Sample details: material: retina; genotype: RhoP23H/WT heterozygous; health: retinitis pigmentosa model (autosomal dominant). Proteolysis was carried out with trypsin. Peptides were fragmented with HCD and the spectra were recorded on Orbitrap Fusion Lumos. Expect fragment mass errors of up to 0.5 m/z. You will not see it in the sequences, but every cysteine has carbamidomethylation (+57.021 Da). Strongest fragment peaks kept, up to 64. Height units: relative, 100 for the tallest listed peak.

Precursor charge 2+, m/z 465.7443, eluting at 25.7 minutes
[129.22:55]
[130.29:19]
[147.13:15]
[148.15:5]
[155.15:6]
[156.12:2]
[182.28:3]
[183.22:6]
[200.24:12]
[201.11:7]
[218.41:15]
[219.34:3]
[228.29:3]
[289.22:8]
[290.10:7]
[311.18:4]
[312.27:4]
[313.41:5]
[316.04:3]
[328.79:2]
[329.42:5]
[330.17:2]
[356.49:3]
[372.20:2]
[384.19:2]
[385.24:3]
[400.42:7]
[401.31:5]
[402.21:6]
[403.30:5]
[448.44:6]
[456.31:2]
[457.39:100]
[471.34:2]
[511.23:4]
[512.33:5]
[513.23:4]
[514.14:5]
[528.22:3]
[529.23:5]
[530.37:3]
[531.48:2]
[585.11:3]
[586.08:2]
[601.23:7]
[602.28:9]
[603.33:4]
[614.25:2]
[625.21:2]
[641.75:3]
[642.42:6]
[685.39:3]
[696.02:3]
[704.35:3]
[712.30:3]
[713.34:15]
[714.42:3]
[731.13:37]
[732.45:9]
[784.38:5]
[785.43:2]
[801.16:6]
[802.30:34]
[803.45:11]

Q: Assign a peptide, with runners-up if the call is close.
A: QAEAERAR - near certain, 99%

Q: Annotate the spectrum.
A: 200.24 -> b2; 311.18 -> b3-H2O; 384.19 -> y3-H2O; 385.24 -> y3-NH3; 402.21 -> y3; 511.23 -> b5-H2O; 529.23 -> b5; 602.28 -> y5; 603.33 -> y5 iso1; 685.39 -> b6; 713.34 -> y6-H2O; 731.13 -> y6; 784.38 -> y7-H2O; 802.30 -> y7; 803.45 -> y7 iso1

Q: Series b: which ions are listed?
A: b2, b5 and b6.